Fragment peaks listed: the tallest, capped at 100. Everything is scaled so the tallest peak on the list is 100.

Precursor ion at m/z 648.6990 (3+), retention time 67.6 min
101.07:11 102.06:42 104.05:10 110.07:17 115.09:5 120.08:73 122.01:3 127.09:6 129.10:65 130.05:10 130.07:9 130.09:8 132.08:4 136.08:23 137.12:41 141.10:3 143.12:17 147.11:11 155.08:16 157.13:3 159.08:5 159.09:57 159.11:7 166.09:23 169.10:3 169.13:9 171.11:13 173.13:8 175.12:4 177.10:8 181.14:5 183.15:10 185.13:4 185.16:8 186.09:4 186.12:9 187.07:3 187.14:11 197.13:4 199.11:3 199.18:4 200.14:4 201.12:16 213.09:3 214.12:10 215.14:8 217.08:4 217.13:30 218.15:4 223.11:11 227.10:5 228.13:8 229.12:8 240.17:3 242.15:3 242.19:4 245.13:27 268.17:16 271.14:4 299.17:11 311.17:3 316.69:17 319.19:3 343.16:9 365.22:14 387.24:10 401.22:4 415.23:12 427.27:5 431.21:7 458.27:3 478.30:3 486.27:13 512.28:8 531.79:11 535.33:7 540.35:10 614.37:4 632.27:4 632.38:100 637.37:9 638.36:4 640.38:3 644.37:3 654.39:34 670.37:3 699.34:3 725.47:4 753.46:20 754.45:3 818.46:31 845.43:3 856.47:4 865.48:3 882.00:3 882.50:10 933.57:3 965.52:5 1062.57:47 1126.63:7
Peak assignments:
ion	m/z
y1	147.11
y2	218.15
y3	365.22
y4	478.30
y5	535.33
y5^2+	268.17
y6	632.38
y6^2+	316.69
y7	818.46
y8	965.52
y9	1062.57
y9^2+	531.79
b2	242.19
b6	540.35
b7	654.39
b8	753.46
b9	882.50
b11	1126.63
y1-H2O	129.10
y1-NH3	130.09
y2-H2O	200.14
y2-NH3	201.12
y7-NH3^2+	401.22
b7-NH3	637.37
b7-NH3^2+	319.19
b9-NH3	865.48
a8	725.47
int. PG-CO	127.09
int. GL-CO	143.12
int. PG	155.08
int. GL	171.11
int. VN-CO	186.12
int. EP-CO	199.11
int. VN	214.12
int. PF-CO	217.13
int. EP	227.10
int. AGV	228.13
int. VE	229.12
int. PF	245.13
int. GVN	271.14
int. AAGV	299.17
int. NVE	343.16
int. PGLF	415.23
int. PFW	431.21
int. PGLFA	486.27
imm E	102.06
imm F	120.08
imm W	159.09
Best match: IKAAGVNVEPFWPGLFAK
Certainty: almost certain
Mods: none | Elemental formula: C95H142N22O22 | Precursor mass error: +4.2 ppm | Explained intensity: 70% | Species: Homo sapiens | Observed mass: 1943.075 Da | Order not shown by the fragments: I1-K2, A3-V6

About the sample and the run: Sampled organism(s): Homo sapiens. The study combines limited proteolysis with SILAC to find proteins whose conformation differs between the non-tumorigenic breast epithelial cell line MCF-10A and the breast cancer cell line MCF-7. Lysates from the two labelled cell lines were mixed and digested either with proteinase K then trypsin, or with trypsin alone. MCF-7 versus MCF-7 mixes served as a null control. Conditions of this sample: strain: MCF-7; material: cell lysate; method: SILAC, Q Exactive; silac pair: MCF-7 vs MCF-7 control. Fragmentation was done with HCD.